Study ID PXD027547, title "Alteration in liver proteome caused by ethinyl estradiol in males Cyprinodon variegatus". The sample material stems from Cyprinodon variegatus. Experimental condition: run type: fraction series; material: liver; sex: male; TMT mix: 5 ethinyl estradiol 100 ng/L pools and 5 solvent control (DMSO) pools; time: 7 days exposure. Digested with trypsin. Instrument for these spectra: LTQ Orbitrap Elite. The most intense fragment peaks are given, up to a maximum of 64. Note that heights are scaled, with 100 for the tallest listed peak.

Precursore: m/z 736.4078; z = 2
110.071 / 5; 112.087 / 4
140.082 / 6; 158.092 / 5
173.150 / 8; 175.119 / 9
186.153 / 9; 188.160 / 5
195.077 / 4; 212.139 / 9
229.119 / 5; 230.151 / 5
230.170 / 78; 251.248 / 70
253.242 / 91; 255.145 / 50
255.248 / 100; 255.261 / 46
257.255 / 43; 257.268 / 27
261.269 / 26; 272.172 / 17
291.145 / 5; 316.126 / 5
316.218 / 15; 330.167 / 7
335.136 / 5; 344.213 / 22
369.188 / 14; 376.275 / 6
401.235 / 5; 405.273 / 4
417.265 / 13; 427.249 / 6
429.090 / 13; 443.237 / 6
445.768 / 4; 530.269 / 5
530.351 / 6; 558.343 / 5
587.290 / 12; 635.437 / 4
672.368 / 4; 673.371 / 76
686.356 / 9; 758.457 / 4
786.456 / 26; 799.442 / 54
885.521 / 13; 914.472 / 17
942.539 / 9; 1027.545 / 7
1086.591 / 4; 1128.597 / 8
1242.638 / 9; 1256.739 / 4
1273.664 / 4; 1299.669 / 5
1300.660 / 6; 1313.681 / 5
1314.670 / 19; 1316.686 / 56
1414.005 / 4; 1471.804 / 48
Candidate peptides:
* (+229.16)-NTIDLVGSGNPR (99%)
Elemental formula: C59[13C]4H107N18[15N]O21; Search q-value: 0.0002; Measured neutral mass: 1470.801 Da; Order not fixed by the main ion series: none
What each peak is:
imm(R-NH3): 112.087
y1-NH3: 158.092
y1: 175.119
intact tag: 230.170
y2-NH3: 255.145
y2: 272.172
int(GSGN): 316.126
a1: 316.218
int(TID): 330.167
b1: 344.213
y3-NH3: 369.188
a2: 417.265
b2-H2O: 427.249
y4: 443.237
y5: 530.269
a3: 530.351
b3: 558.343
y6: 587.290
b4: 673.371
y7: 686.356
a5: 758.457
b5: 786.456
y8: 799.442
b6: 885.521
y9: 914.472
b7: 942.539
y10: 1027.545
b9: 1086.591
y11: 1128.597
prec: 1471.804